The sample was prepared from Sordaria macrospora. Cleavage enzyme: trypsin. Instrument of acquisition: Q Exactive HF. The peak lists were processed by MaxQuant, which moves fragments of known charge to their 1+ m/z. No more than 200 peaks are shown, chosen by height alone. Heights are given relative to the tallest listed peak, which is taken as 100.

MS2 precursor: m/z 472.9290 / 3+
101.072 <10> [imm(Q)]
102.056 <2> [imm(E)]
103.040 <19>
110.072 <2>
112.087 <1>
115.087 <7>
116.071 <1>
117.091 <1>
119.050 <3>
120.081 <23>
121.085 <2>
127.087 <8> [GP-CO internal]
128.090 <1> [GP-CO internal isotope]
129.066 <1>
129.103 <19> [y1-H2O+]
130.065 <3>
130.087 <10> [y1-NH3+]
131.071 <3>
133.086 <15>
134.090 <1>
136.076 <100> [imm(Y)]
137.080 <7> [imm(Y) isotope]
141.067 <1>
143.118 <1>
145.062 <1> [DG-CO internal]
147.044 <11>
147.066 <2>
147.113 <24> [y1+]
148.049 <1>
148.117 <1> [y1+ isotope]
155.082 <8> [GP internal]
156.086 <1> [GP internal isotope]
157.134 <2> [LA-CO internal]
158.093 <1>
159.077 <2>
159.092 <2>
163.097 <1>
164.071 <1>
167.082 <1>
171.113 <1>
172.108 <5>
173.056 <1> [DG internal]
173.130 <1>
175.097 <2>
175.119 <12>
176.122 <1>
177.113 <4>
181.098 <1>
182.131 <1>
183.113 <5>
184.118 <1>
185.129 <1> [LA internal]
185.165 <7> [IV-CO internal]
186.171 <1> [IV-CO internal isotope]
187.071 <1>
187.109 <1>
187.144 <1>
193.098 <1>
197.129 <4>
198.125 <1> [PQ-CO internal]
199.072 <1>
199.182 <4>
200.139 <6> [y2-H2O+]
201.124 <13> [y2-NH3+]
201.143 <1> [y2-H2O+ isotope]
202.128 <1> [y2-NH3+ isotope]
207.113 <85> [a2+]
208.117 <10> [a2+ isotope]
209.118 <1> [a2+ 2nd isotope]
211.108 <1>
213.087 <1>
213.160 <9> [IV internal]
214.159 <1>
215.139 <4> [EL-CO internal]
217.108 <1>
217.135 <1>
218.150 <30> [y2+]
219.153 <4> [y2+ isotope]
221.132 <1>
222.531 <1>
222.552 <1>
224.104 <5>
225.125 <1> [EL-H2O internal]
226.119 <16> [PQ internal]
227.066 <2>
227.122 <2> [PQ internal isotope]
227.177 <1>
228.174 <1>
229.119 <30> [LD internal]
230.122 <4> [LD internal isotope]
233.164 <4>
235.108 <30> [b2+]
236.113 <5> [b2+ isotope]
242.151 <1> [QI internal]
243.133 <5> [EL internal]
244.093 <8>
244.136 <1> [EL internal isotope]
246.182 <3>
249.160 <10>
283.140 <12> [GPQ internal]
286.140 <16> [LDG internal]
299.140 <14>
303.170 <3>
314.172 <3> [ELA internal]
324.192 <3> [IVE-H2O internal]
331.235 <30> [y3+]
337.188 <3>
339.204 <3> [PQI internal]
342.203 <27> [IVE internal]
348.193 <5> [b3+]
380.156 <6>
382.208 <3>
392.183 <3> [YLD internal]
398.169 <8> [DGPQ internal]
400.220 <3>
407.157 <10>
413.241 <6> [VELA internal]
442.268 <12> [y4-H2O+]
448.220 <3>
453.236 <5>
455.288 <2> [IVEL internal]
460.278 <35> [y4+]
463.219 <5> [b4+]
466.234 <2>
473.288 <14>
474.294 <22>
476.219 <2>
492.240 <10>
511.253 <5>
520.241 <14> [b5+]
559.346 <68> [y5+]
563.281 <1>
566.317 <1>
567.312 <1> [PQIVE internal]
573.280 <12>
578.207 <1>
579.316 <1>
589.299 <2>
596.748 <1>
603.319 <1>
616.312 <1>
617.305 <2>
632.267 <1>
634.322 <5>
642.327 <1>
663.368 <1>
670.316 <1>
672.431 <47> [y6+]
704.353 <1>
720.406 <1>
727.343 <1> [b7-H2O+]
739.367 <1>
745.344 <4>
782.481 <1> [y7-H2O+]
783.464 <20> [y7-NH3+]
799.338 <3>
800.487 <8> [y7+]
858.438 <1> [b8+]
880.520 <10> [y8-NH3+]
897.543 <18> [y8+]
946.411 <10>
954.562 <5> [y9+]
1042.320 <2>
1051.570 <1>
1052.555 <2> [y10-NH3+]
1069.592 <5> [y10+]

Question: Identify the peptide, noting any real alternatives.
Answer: AYLDGPQIVELAK
Probability correct: 0.99

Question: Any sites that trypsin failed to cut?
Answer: It has none.